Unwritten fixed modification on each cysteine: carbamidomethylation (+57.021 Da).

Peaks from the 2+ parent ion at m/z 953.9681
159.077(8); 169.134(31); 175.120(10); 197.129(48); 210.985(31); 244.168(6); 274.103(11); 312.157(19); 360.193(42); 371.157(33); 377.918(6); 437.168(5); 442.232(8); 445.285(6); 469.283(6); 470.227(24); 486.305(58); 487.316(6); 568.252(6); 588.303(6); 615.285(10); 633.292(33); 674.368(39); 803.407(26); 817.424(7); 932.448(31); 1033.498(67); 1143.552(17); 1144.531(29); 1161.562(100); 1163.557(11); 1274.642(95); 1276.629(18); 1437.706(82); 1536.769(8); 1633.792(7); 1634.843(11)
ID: SADPVYIQTEEGMPLTR [0.99]
Modifications: none; Elemental formula: C82H131N21O29S; Calculated monoisotopic mass: 1905.9142 Da; Matched intensity: 88%; Bond coverage: 12 of 16; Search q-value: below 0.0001; Organism: Brucella abortus; Precursor neutral mass: 1905.922 Da; Stretches of unproven order: S1-A2, G12-M13, P14-T16
Matched peaks:
mz,ion
175.120,y(1)+
486.305,y(4)+
674.368,y(6)+
803.407,y(7)+
932.448,y(8)+
1033.498,y(9)+
1161.562,y(10)+
1274.642,y(11)+
1437.706,y(12)+
1536.769,y(13)+
817.424,y(14)++
159.077,b(2)+
274.103,b(3)+
371.157,b(4)+
470.227,b(5)+
633.292,b(6)+
469.283,y(4)-NH3+
1143.552,y(10)-H2O+
1144.531,y(10)-NH3+
615.285,b(6)-H2O+
442.232,a(5)+
169.134,int PV-CO
197.129,int PV
312.157,int DPV
360.193,int PVY

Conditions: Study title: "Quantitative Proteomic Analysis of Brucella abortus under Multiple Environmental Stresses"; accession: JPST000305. Sample origin: Brucella abortus. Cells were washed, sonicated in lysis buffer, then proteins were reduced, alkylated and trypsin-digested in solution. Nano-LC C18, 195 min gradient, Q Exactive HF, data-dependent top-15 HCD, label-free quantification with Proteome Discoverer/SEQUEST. Sample conditions: strain: 104-M; material: cells. The peptides come from proteins digested with trypsin.